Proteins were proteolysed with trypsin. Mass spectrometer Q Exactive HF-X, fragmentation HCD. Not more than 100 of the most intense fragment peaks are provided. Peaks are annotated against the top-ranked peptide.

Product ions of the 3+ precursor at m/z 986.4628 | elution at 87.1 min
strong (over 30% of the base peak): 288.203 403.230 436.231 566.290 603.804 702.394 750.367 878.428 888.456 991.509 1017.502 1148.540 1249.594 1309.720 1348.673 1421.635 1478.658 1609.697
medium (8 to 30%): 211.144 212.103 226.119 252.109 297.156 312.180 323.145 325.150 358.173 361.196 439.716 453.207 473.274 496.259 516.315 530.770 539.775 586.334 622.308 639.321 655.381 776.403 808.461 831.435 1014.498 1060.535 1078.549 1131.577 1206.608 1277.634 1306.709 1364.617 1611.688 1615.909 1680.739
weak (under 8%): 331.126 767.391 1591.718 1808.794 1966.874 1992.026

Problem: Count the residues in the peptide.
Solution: 27 residues in total.

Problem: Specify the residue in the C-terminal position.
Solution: Arginine, R.

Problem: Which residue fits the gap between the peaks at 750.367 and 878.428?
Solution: The step is 128.061; glutamine (Q) has residue mass 128.059 and matches it.

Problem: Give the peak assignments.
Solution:
288.203	y2 +LR
403.230	y3 +D
516.315	y4 +I
702.394	y5 +W
831.435	y6 +E
888.456	y7 +G
1017.502	y8 +E
1148.540	y9 +M
1249.594	y10 +T
1364.617	y11 +D
1421.635	y12 +G
1478.658	y13 +G
1609.697	y14 +M
1680.739	y15 +A
1808.794	y17 +GA
1966.874	y19 +SA
252.109	b2 +HN
323.145	b3 +A
436.231	b4 +I
622.308	b5 +W
750.367	b6 +Q
878.428	b7 +Q
439.716	b7(2+)
991.509	b8 +I
496.259	b8(2+)
1078.549	b9 +S
539.775	b9(2+)
1206.608	b11 +AG
603.804	b11(2+)
1277.634	b12 +A
639.321	b12(2+)
1348.673	b13 +A
1060.535	b9-H2O
530.770	b9-H2O(2+)
1131.577	b10-H2O
566.290	b10-H2O(2+)
331.126	internal-GGDT

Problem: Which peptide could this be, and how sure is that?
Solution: HNAIWQQISAGAAMGGDTMEGEWIDLR
Reliability: very high, 99%
Alternatives: none close

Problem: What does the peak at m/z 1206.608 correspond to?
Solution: Peak m/z 1206.608 -> b11: the first 11 residues (HNAIWQQISAG), charge 1+.

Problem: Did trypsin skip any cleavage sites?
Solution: No, none.

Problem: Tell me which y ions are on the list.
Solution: y2, y3, y4, y5, y6, y7, y8, y9, y10, y11, y12, y13, y14, y15, y17 and y19.